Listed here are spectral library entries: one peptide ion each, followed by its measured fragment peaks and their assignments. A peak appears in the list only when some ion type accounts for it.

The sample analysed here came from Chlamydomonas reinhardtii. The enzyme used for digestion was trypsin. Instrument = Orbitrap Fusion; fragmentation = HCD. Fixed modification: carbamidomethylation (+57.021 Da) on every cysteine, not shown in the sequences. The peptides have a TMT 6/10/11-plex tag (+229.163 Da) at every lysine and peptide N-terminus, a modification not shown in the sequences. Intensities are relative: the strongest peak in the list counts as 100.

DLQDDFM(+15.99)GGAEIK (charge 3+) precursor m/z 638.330
120.081 34 immonium F
201.086 4 int AE
205.063 8 int M(+15.99)G
230.170 31 intact tag
231.061 3 int DD
262.086 3 int M(+15.99)GG
345.195 5 b1
376.276 86 y1
430.292 3 a2
458.282 11 b2
489.360 69 y2
586.340 16 b3
600.395 7 y3-H2O
616.999 10 precursor-CH4SO+++
618.406 37 y3
689.437 18 y4
701.365 16 b4
746.461 17 y5
803.484 52 y6
816.394 100 b5
935.465 6 a6
945.458 4 b6-H2O
963.464 53 b6
1110.503 6 b7
Probability: 99%